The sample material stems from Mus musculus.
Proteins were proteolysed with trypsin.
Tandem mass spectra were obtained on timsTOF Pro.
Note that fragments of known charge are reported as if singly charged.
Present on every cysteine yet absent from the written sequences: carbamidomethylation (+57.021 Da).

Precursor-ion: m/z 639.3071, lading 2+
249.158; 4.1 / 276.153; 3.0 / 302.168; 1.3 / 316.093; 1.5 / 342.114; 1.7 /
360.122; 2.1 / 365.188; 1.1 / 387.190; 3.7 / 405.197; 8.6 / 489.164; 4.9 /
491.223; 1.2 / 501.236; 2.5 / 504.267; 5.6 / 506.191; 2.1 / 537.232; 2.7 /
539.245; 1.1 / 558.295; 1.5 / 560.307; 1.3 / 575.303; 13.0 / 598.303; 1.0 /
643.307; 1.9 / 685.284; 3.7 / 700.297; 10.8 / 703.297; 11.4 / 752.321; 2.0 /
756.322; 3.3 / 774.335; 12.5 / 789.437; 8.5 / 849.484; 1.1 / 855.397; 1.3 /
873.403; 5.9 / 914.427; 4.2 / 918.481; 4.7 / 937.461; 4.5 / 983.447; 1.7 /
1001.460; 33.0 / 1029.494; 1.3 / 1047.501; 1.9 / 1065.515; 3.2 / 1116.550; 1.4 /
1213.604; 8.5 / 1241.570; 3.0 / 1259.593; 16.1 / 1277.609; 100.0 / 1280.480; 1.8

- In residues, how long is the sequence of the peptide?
  9 residues in total.

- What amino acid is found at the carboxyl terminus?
  Lysine (K).

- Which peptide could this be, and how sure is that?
  YISK[+86.0368]YEM[+15.9949]NK
Probability: 0.90

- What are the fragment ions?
  - y(4), 537.232
- y(5), 700.297
- y(6), 914.427
- y(7), 1001.460
- y(7)(2+), 501.236
- y(7)-64, 937.461
- y(7)-18, 983.447
- b(4)-18, 560.307
- a(2), 249.158
- precursor, 1277.609